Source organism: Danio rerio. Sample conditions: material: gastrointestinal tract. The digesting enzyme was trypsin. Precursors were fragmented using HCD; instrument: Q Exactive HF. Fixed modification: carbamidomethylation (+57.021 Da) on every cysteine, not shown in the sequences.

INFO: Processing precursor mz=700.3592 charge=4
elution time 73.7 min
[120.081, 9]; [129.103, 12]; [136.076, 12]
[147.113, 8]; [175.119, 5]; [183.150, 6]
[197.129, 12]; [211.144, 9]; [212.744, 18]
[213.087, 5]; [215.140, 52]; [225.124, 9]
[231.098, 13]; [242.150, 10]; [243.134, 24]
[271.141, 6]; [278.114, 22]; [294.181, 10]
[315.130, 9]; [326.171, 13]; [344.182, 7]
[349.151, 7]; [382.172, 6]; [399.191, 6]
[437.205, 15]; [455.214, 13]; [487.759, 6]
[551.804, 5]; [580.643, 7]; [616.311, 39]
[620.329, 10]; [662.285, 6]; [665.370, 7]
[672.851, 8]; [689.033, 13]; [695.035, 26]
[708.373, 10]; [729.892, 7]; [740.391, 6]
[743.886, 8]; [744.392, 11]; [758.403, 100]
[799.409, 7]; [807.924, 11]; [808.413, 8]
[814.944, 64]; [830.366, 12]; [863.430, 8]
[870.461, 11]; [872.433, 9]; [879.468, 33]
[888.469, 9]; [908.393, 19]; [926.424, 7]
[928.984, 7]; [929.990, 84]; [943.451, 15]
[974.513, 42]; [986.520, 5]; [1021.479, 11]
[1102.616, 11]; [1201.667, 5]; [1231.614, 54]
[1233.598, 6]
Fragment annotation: immonium Y 136.076; y1 175.119; internal QAA 271.141; b2 278.114; b3 349.151; y10 2+ 616.311; b6 662.285; y11 2+ 672.851; y12 2+ 708.373; y13 2+ 743.886; y13 2+ 13C 744.392; y14-NH3 2+ 799.409; y14 2+ 807.924; b8 830.366; y15-NH3 2+ 863.430; y7 908.393; b9-NH3 926.424; b9 943.451; y8 1021.479; y10 1231.614
First choice: YNAPDTPALLQQAALPLLTNDDCKR 99%
Calculated mass: 2797.4069 Da | Error: +0.3 ppm | Intensity explained: 27% | Bonds covered: 13 of 24 | Observed mass: 2797.408 Da | Stretches of unproven order: Y1-N2, P4-T6, P7-A8, L10-Q11, P16-L17, T19-K24